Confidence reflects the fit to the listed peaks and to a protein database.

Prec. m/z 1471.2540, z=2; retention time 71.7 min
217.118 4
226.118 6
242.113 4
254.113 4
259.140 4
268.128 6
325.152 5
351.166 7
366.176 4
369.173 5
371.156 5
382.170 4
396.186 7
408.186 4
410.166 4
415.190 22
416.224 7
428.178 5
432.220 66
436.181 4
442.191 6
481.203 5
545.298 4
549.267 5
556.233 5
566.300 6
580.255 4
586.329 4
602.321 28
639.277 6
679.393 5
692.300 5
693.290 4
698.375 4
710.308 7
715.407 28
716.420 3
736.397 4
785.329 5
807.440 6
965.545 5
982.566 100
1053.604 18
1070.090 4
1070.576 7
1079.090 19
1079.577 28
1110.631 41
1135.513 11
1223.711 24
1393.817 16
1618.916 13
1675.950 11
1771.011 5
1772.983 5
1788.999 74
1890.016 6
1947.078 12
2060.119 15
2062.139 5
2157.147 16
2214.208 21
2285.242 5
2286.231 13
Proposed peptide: GPSGEAGTAGPP(ox)GTP(ox)GPQGLLGAPGILGLP(ox)GSR [70%]; or another sequence or form [30%]
Ions assigned: y4 432.220, y5 545.298, y6 602.321, y7 715.407, y10 982.566, y11 1053.604, y12 1110.631, y13 1223.711, y15 1393.817, y17 1618.916, y18 1675.950, y19 1788.999, y20 1890.016, y21 1947.078, y22 2060.119, y23 2157.147, y23(2+) 1079.090, y24 2214.208, y25 2285.242, b3 242.113, b5 428.178, b7 556.233, b10 785.329, y4-NH3 415.190, y7-NH3 698.375, y10-NH3 965.545, y19-H2O 1771.011, y23-H2O(2+) 1070.090, y23-NH3(2+) 1070.576, b5-H2O 410.166, b6-H2O 481.203, b8-H2O 639.277, b9-H2O 710.308, b14-H2O 1135.513, internal PQ 226.118, internal GPP(ox) 268.128, internal GPP(ox)G 325.152, internal PSGE 371.156, internal P(ox)GPQ 396.186, internal PSGEA 442.191, y25 13C 2286.231

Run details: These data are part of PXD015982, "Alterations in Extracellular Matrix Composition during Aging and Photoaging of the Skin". The sample was prepared from Homo sapiens. Sample conditions: material: skin, inner arm (sun-protected); extract: insoluble ECM fraction (CNBr digest). The digesting enzyme was trypsin. Spectra were acquired by HCD fragmentation; the instrument was LTQ Orbitrap Velos.